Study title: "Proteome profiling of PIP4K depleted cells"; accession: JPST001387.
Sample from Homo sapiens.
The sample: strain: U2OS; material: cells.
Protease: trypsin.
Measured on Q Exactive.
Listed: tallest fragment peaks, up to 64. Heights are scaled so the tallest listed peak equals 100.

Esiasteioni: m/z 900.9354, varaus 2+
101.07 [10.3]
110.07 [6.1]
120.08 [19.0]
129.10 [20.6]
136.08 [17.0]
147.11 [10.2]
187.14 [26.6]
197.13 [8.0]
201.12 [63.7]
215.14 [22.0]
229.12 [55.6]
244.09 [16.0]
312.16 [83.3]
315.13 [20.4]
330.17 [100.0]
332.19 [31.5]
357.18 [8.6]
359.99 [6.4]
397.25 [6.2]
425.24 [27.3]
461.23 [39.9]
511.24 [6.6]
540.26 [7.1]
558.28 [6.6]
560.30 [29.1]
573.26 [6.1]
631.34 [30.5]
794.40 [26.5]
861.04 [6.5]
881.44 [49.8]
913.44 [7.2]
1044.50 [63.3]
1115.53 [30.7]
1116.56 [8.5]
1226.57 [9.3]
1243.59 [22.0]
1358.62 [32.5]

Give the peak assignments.
* 147.11 = y1 +K
* 332.19 = y3 +NA
* 461.23 = y4 +E
* 560.30 = y5 +V
* 631.34 = y6 +A
* 794.40 = y7 +Y
* 881.44 = y8 +S
* 1044.50 = y9 +Y
* 1115.53 = y10 +A
* 1243.59 = y11 +Q
* 1358.62 = y12 +D
* 229.12 = b2 +DL
* 330.17 = b3 +T
* 558.28 = b5 +LD
* 129.10 = y1-H2O
* 1226.57 = y11-NH3
* 312.16 = b3-H2O
* 425.24 = b4-H2O
* 540.26 = b5-H2O
* 201.12 = a2
* 187.14 = internal LT-CO
* 197.13 = internal LT-H2O
* 215.14 = internal LT
* 244.09 = internal DQ
* 315.13 = internal DQA
* 357.18 = internal LDQ
* 101.07 = immonium Q
* 136.08 = immonium Y

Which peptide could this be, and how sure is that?
DLTLDQAYSYAVENAK (prob. 0.99)

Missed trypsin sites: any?
Zero missed sites.

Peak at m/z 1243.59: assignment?
What appears at m/z 1243.59 is y11, namely the last 11 residues (QAYSYAVENAK), charge 1+.

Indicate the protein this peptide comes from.
Tryptophan--tRNA ligase, cytoplasmic (WARS1, P23381), residues 205 to 220.